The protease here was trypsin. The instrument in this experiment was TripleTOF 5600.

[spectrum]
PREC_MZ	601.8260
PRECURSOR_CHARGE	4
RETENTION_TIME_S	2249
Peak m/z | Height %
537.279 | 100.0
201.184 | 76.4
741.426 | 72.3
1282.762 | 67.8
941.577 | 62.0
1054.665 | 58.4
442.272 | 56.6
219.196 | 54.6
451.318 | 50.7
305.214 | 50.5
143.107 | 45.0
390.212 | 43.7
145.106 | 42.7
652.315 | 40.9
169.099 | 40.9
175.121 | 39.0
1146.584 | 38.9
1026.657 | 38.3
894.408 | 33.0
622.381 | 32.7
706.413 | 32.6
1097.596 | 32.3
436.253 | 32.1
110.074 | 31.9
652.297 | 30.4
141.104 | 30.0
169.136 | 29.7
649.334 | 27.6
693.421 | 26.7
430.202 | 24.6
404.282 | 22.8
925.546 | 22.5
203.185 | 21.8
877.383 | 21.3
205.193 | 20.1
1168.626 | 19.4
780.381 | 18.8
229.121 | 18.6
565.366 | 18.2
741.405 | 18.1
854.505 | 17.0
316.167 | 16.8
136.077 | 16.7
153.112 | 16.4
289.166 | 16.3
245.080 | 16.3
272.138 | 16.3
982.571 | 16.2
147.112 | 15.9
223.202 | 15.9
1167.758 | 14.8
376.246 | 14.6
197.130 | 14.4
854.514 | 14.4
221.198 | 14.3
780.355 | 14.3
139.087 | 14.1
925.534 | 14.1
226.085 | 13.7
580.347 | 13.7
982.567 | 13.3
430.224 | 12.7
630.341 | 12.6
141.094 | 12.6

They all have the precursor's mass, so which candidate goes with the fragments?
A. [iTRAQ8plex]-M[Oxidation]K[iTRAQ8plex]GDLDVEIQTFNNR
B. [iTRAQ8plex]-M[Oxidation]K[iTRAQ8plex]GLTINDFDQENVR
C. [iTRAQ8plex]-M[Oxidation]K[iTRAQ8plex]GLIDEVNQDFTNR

It is C, [iTRAQ8plex]-M[Oxidation]K[iTRAQ8plex]GLIDEVNQDFTNR. Per candidate, the matched b and y ions number 3 for A, 3 for B and 12 for C.

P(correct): 0.99
Identified fragments: {"y1+": 175.121, "y2-NH3+": 272.138, "y2+": 289.166, "tag ion": 305.214, "y3+": 390.212, "y4+": 537.279, "y5+": 652.297, "b7++": 706.413, "y6+": 780.355, "y7-NH3+": 877.383, "y7+": 894.408, "b3+": 941.577, "b4+": 1054.665, "b5+": 1167.758, "b6+": 1282.762}